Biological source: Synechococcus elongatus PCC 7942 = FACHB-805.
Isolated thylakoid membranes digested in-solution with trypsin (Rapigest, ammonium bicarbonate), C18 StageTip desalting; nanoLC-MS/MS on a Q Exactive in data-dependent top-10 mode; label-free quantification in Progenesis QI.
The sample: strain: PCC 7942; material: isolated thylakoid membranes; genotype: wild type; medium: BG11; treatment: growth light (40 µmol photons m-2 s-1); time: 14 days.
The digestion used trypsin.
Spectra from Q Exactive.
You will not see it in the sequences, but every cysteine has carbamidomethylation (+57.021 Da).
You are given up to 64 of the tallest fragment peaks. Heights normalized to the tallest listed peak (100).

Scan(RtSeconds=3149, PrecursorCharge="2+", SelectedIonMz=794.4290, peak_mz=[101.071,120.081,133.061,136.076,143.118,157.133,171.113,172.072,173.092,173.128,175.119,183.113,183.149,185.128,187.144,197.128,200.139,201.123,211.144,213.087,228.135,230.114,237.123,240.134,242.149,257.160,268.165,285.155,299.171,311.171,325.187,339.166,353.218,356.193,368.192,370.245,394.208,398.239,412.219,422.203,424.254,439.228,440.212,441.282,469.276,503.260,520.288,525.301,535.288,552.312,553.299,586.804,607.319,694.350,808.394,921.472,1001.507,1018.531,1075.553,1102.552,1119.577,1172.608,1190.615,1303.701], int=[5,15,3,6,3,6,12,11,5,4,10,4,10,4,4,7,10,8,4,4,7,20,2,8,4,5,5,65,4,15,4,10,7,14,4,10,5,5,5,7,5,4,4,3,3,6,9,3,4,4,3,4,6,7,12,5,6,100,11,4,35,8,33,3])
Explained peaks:
175.119 → y(1) +R
520.288 → y(4) +PFT
607.319 → y(5) +S
694.350 → y(6) +S
808.394 → y(7) +N
921.472 → y(8) +I
1018.531 → y(9) +P
1119.577 → y(10) +T
1190.615 → y(11) +A
1303.701 → y(12) +L
171.113 → b(2) +IG
285.155 → b(3) +N
398.239 → b(4) +L
469.276 → b(5) +A
503.260 → y(4)-NH3
1001.507 → y(9)-NH3
1102.552 → y(10)-NH3
1172.608 → y(11)-H2O
586.804 → y(11)-H2O^2
552.312 → b(6)-H2O
553.299 → b(6)-NH3
143.118 → a(2)
257.160 → a(3)
370.245 → a(4)
441.282 → a(5)
157.133 → internal LA-CO
172.072 → internal GN
173.092 → internal AT
183.149 → internal PI-CO
185.128 → internal LA
200.139 → internal NL-CO
211.144 → internal PI
228.135 → internal NL
299.171 → internal NLA
325.187 → internal PIN
356.193 → internal GNLA
412.219 → internal PINS
120.081 → imm. F
First choice: IGNLATPINSSPFTR
Confidence: 99%
Lower-ranked matches: none
PTMs: none
Formula: C70H114N20O22
Calculated monoisotopic mass: 1586.8417 Da
Mass error: +1.1 ppm
Cleavages seen: 11 of 14
Organism: Synechococcus elongatus
Residues whose order the peaks leave open: I1-G2, P12-T14